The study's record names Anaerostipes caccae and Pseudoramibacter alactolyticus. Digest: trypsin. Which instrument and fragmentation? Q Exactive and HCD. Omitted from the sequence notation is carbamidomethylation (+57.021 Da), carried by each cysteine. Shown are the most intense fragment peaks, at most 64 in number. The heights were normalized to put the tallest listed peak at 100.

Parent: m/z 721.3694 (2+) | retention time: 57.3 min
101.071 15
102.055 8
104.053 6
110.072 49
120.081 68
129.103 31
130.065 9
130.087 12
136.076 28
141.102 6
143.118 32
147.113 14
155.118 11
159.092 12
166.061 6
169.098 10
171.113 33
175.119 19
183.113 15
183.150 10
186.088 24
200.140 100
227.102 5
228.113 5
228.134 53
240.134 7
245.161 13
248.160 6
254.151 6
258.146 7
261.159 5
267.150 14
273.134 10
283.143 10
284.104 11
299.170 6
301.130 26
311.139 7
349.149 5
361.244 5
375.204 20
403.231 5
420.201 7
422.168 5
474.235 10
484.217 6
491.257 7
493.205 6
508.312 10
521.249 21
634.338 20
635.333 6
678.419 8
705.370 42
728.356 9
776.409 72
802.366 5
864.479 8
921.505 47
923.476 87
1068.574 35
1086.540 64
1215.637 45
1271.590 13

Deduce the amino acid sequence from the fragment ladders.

Neutral precursor mass: 1440.724 Da, from m/z 721.3694 at charge 2+.

The y ladder begins at 19.018 (water plus a proton) and is read from the C-terminus:
y1 175.119: +156.101 = R
y3 420.201: +245.082 = a gap that fits M + N (order open)
y4 521.249: +101.048 = T
y5 634.338: +113.089 = L/I
y6 705.370: +71.032 = A
y7 776.409: +71.039 = A
y8 923.476: +147.067 = F
y9 1086.540: +163.064 = Y
Difference between MH+ and the last y ion: 355.19 = an unread stretch

b series, N-terminal end first, starting from the mass of a proton (1.007):
b2 171.113: +170.106 = a gap that fits A + V, or G + L/I (order open)
b3 228.134: +57.021 = G

From b 228.134, y 1086.540 and the neutral mass: 128.06 = Q

That gives {170.106}GQYFAALT{245.082}R; these steps do not settle the rest. L = Leu or Ile.

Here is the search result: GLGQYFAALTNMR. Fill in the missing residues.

Gap 170.106 -> GL (170.106)
Gap 245.082 -> NM (245.083)
The whole peptide comes to 1440.718 Da, against 1440.724 measured.

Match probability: 0.99
Peak identities: y1 = 175.119 | y3 = 420.201 | y4 = 521.249 | y5 = 634.338 | y6 = 705.370 | y7 = 776.409 | y8 = 923.476 | y9 = 1086.540 | b2 = 171.113 | b3 = 228.134 | a2 = 143.118 | a3 = 200.140 | int(GQ) = 186.088 | int(YF-CO) = 283.143 | int(LGQ) = 299.170 | int(YF) = 311.139 | int(GQY) = 349.149 | int(FAAL) = 403.231 | immonium Q = 101.071 | immonium M = 104.053 | immonium F = 120.081 | immonium Y = 136.076
Looks chimeric with: NIFFGGEGLFLTK/2 at m/z 721.89, with y1 = 147.113 | y2 = 248.160 | y3 = 361.244 | b3 = 375.204 | y4 = 508.312 | y6 = 678.419 | y8 = 864.479 | y9 = 921.505 | y10 = 1068.574 | y11 = 1215.637